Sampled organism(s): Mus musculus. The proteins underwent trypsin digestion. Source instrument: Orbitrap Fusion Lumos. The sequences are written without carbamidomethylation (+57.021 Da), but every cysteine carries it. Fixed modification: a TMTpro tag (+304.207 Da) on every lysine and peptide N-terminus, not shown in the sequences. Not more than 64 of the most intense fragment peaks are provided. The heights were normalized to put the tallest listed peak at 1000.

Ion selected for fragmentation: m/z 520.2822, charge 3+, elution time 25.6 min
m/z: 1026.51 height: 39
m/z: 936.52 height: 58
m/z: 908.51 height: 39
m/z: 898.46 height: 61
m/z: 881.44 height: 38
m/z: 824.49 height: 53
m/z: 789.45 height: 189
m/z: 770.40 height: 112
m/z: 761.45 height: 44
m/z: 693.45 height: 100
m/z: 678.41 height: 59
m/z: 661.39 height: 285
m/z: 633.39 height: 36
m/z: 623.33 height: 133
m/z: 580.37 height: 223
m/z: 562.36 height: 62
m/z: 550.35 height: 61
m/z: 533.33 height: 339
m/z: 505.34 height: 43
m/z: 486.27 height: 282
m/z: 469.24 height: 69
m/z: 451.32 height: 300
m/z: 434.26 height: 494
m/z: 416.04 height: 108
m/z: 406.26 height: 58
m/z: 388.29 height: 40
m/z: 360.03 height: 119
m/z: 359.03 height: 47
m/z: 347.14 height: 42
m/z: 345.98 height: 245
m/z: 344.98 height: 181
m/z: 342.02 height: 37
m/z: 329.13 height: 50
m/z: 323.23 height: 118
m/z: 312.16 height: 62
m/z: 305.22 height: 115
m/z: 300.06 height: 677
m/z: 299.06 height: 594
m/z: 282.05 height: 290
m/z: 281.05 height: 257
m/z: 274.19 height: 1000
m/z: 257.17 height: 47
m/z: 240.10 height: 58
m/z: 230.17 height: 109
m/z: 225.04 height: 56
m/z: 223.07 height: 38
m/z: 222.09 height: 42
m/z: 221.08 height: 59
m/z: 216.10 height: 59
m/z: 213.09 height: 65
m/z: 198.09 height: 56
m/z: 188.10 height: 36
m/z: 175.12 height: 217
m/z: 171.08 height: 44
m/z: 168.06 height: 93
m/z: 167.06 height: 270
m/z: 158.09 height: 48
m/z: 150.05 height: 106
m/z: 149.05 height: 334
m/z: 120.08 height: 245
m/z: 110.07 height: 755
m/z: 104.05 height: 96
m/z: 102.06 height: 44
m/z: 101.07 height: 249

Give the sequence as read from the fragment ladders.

For the precursor at m/z 520.2822 in charge state 3+, the neutral mass is 1557.825 Da.

From the C-terminus, the y series, with water plus one proton (19.018) as its origin:
y1 175.12: +156.10 = R
y2 274.19: +99.07 = V
y4 486.27: +212.08 = a mass that would fit D + P
y5 623.33: +137.06 = H
y6 770.40: +147.07 = F
y7 898.46: +128.06 = Q
y8 1026.51: +128.05 = Q
MH+ exceeds the last y ion by 532.32, corresponding to a mass that would fit D + L/I, or E + V, after taking off the terminal +304.21

b series | from N-terminus | start H+ (1.007):
b1 434.26: +433.25 = E with the terminal +304.21
b2 533.33: +99.07 = V
b3 661.39: +128.06 = Q
b4 789.45: +128.06 = Q
b5 936.52: +147.07 = F

So far the sequence reads EVQQFH(212.08 Da)VR, with masses in place of the unread parts.

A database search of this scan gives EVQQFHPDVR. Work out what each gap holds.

212.08 = PD (calculated 212.080)
Peptide mass: 1557.822 Da (calculated).

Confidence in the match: 99%
What each peak is:
101.07 → imm. Q
102.06 → imm. E
110.07 → imm. H
120.08 → imm. F
158.09 → y1-NH3+
175.12 → y1+
213.09 → internal-PD
274.19 → y2+
305.22 → whole tag
312.16 → y5++
406.26 → a1+
434.26 → b1+
469.24 → y4-NH3+
486.27 → y4+
505.34 → a2+
533.33 → b2+
623.33 → y5+
633.39 → a3+
661.39 → b3+
761.45 → a4+
770.40 → y6+
789.45 → b4+
881.44 → y7-NH3+
898.46 → y7+
936.52 → b5+
1026.51 → y8+